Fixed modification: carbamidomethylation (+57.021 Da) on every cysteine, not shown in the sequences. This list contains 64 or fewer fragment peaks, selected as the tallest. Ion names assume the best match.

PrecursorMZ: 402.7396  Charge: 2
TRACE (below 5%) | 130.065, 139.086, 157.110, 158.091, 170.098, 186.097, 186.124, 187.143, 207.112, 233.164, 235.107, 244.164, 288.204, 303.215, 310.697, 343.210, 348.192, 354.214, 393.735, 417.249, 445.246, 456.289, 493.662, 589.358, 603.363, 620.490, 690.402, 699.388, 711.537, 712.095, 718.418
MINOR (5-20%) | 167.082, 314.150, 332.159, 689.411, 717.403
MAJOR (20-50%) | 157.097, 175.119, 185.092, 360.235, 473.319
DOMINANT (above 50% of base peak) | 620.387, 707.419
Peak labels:
* 175.119 = y1 +R
* 303.215 = y2 +K
* 360.235 = y3 +G
* 473.319 = y4 +L
* 620.387 = y5 +F
* 310.697 = y5 2+
* 707.419 = y6 +S
* 354.214 = y6 2+
* 185.092 = b2 +PS
* 332.159 = b3 +F
* 445.246 = b4 +L
* 157.110 = y1-H2O
* 158.091 = y1-NH3
* 343.210 = y3-NH3
* 456.289 = y4-NH3
* 603.363 = y5-NH3
* 689.411 = y6-H2O
* 167.082 = b2-H2O
* 314.150 = b3-H2O
* 157.097 = a2
* 417.249 = a4
* 393.735 = precursor-H2O 2+
* 186.124 = internal-GK
* 207.112 = internal-SF-CO
* 235.107 = internal-SF
* 348.192 = internal-SFL
* 186.097 = b2 isotope
Putative IDs:
  PSFLGKR	0.99
Elemental formula: C37H61N11O9
Monoisotopic mass: 803.4654 Da
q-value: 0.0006
Protein match: Protein S100-A4 (S100a4, P07091)
Location: 43-49
Measured neutral mass: 803.465 Da

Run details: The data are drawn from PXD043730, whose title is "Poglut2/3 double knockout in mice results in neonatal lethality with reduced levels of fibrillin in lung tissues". Sample species: Mus musculus. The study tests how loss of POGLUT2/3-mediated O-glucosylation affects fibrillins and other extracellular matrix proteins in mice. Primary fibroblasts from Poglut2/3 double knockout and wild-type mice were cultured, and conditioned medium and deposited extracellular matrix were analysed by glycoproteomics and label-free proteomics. Proteins were cut into peptides with trypsin. Data were collected with HCD fragmentation on Q Exactive.